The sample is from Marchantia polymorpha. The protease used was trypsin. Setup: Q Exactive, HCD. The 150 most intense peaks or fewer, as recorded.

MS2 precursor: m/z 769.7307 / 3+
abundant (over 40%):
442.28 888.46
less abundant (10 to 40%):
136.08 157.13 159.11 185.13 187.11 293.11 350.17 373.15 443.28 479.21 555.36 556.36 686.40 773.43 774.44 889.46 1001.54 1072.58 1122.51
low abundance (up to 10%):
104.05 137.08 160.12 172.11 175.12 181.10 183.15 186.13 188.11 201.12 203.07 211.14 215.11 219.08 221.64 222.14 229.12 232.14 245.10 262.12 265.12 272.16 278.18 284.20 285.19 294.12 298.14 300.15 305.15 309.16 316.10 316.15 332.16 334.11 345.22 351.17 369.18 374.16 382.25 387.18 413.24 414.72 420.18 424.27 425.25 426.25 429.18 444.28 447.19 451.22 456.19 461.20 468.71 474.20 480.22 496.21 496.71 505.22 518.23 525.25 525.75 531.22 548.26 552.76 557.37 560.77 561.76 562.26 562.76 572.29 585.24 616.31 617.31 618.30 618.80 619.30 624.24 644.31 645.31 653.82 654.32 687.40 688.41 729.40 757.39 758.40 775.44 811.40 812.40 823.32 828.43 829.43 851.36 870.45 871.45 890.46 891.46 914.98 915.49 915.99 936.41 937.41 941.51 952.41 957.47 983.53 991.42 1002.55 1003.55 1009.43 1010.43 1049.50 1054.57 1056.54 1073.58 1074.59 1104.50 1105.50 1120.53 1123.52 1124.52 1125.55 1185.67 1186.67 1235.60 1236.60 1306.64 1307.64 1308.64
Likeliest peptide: SVYEPM[+15.9949]QTGLIAIDSMIPIGR (99%)
PTMs: oxidation on M6; Elemental formula: C101H167N25O32S2; Precursor error: +2.3 ppm; Matched intensity: 87%; Cleavages seen: 17 of 20; Organism: Marchantia polymorpha; Observed mass: 2306.170 Da; Residues whose order the peaks leave open: S1-V2, P5-Q7
Ions assigned:
| m/z | ion |
|---|---|
| 442.28 | y4 |
| 888.46 | y8 |
| 555.36 | y5 |
| 773.43 | y7 |
| 136.08 | immonium Y |
| 159.11 | a2 |
| 443.28 | y4 M+1 |
| 889.46 | y8 M+1 |
| 187.11 | b2 |
| 293.11 | int. YE |
| 686.40 | y6 |
| 1001.54 | y9 |
| 1072.58 | y10 |
| 350.17 | b3 |
| 157.13 | int. IA-CO |
| 774.44 | y7 M+1 |
| 1122.51 | b10 |
| 479.21 | b4 |
| 373.15 | int. PM[+15.9949]Q |
| 185.13 | int. IA |
| 556.36 | y5 M+1 |
| 232.14 | y2 |
| 1073.58 | y10 M+1 |
| 1002.55 | y9 M+1 |
| 104.05 | immonium M |
| 425.25 | y4-NH3 |
| 245.10 | int. PM[+15.9949] |
| 644.31 | int. PM[+15.9949]QTGL |
| 175.12 | y1 |
| 300.15 | int. AID |
| 1123.52 | b10 M+1 |
| 1009.43 | b9 |
| 890.46 | y8 M+2 |
| 687.40 | y6 M+1 |
| 298.14 | int. IDS-H2O |
| 474.20 | int. PM[+15.9949]QT |
| 221.64 | y4 2+ |
| 316.15 | int. IDS |
| 183.15 | int. IP-CO |
| 1306.64 | b12 |
| 229.12 | int. ID |
| 203.07 | int. DS |
| 265.12 | int. YE-CO |
| 451.22 | a4 |
| 211.14 | int. IP |
| 1010.43 | b9 M+1 |
| 775.44 | y7 M+2 |
| 1104.50 | b10-H2O |
| 870.45 | y8-H2O |
| 1235.60 | b11 |
| 1185.67 | y11 |
| 1074.59 | y10 M+2 |
| 424.27 | y4-H2O |
| 645.31 | int. PM[+15.9949]QTGL M+1 |
| 1003.55 | y9 M+2 |
| 351.17 | b3 M+1 |
| 480.22 | b4 M+1 |
| 444.28 | y4 M+2 |
| 531.22 | int. PM[+15.9949]QTG |
| 1105.50 | b10-H2O M+1 |
| 1307.64 | b12 M+1 |
| 345.22 | y3 |
| 915.49 | y17 2+ M+1 |
| 387.18 | int. AIDS |
| 316.10 | int. DSM-H2O |
| 334.11 | int. DSM |
| 1124.52 | b10 M+2 |
| 137.08 | immonium Y M+1 |
| 294.12 | int. YE M+1 |
| 914.98 | y17 2+ |
| 871.45 | y8-H2O M+1 |
| 1236.60 | b11 M+1 |
| 447.19 | int. IDSM |
| 219.08 | int. SM |
| 413.24 | int. IAID |
| 991.42 | b9-H2O |
| 374.16 | int. PM[+15.9949]Q M+1 |
| 1186.67 | y11 M+1 |
| 332.16 | b3-H2O |
| 201.12 | int. ID-CO |
| 426.25 | y4-NH3 M+1 |
| 160.12 | a2 M+1 |
| 983.53 | y9-H2O |
| 557.37 | y5 M+2 |
| 461.20 | b4-H2O |
| 1054.57 | y10-H2O |
| 952.41 | b8 |
| 188.11 | b2 M+1 |
| 851.36 | b7 |
| 278.18 | y5 2+ |
| 688.41 | y6 M+2 |
| 215.11 | y2-NH3 |
| 272.16 | int. TGL |
| 891.46 | y8 M+3 |
| 915.99 | y17 2+ M+2 |
| 1308.64 | b12 M+2 |
| 222.14 | y4 2+ M+1 |
| 186.13 | int. IA M+1 |
| 284.20 | int. GLI |